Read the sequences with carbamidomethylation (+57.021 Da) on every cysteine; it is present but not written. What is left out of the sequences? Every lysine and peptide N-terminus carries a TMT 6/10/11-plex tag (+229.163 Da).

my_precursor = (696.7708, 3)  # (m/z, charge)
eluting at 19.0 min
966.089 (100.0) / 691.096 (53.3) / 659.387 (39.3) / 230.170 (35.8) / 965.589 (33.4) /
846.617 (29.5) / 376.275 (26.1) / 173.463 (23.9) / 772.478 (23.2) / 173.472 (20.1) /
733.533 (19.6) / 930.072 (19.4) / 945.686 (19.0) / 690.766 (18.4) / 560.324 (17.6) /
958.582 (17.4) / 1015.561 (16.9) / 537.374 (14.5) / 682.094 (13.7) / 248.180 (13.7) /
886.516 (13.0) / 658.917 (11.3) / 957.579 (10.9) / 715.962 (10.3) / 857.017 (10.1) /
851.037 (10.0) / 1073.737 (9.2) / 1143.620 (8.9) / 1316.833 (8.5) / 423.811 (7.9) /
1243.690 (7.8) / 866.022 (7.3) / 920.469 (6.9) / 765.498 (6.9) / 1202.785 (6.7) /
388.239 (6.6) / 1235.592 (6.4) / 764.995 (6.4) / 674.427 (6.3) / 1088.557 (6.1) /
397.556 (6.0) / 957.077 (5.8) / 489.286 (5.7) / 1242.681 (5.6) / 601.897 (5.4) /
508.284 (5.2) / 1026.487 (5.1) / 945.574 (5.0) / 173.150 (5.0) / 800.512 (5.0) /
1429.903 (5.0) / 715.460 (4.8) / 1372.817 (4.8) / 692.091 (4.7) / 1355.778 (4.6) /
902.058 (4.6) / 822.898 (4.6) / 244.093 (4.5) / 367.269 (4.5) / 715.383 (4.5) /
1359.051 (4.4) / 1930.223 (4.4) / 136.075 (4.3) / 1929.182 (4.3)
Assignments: 230.170 (intact tag) | 244.093 (int. NE) | 367.269 (y2++) | 376.275 (y1) | 388.239 (b2) | 423.811 (y3++) | 489.286 (b3) | 537.374 (y5++) | 560.324 (b4) | 601.897 (y6++) | 658.917 (y7++) | 659.387 (b5) | 690.766 (p-H2O+++) | 691.096 (p-NH3+++) | 715.460 (y8++) | 733.533 (y2) | 764.995 (y9++) | 765.498 (y9++ iso1) | 772.478 (b6) | 800.512 (y10++) | 846.617 (y3) | 851.037 (y11++) | 857.017 (b12++) | 886.516 (b7) | 945.686 (y4) | 1015.561 (b8) | 1073.737 (y5) | 1143.620 (b9) | 1202.785 (y6) | 1242.681 (b10) | 1243.690 (b10 iso1) | 1316.833 (y7) | 1355.778 (b11) | 1429.903 (y8)
ID: GTTAVLNEQVIKK (99%)
Mods: only the fixed ones | Elemental formula: C85[13C]12H169N20[15N]3O26 | Calculated monoisotopic mass: 2087.2923 Da | Share of listed intensity explained: 56% | Backbone bonds with an ion: 11 of 12 | Protein: proteasome endopeptidase complex (CTHT_0054640, G0SBS7) | Protein's organism: Chaetomium thermophilum | Measured neutral mass: 2087.291 Da | Order not shown by the fragments: G1-T2

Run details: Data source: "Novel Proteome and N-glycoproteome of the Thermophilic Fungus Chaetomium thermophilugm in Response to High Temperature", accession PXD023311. The sample was taken from Thermochaetoides thermophila. Sample conditions: strain: CGMCC 3.17990; material: mycelium; medium: CCM medium; time: 3 days growth; temperature: 30, 50 and 55 °C mixed in one TMT set; fraction: 15. The protein sample was treated with trypsin for digestion. Which instrument and fragmentation? Q Exactive Plus and HCD.